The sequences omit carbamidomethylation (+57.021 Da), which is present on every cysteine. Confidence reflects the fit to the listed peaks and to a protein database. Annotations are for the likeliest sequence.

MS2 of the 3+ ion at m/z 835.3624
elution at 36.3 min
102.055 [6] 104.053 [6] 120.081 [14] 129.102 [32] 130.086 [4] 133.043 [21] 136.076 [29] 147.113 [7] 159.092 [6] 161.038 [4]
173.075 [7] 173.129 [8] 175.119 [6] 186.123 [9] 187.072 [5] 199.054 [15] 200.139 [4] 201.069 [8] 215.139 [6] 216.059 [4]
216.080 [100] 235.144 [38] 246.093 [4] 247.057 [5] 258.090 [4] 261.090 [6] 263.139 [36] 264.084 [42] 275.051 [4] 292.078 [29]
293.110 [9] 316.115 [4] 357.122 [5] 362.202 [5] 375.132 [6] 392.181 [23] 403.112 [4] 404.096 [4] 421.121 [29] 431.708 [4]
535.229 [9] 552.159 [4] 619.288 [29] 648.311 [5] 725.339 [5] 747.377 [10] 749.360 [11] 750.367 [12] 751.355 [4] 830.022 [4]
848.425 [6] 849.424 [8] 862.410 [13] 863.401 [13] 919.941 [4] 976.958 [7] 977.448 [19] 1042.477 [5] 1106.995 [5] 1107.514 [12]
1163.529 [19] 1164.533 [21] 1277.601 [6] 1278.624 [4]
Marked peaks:
a2 264.084
y1-H2O 129.102
b3 421.121
b2 292.078
y5 619.288
a1 133.043
y9 isotope 1164.533
y9 1163.529
y8 977.448
F immonium 120.081
y14++ 863.401
y7 862.410
y6 747.377
y16++ 976.958
y1 147.113
M immonium 104.053
E immonium 102.055
int(EMN) 375.132
W immonium 159.092
y3 362.202
y18++ 1106.995
y12++ 725.339
y17++ 1042.477
int(EMN-H2O) 357.122
y15++ 919.941
b3-H2O 403.112
y7++ 431.708
y1-NH3 130.086
b4 552.159
Best hit: CMEMNLFETGKWN[Deamidated]DKPCSQK (confidence 99%)
Modified residues: deamidation on N13; Share of listed intensity explained: 47%; Protein: Lectin (LOC106597314, A0A1S3QVR5); Position in protein: 147-166; Measured neutral mass: 2503.065 Da; Stretches of unproven order: C1-M2, F7-E8, T9-K11, P16-C17, S18-Q19

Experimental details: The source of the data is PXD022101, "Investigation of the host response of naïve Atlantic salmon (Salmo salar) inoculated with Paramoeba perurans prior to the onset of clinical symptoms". The origin of the sample is Salmo salar. Protease: trypsin. Fragmentation was carried out by HCD, with Q Exactive as the instrument.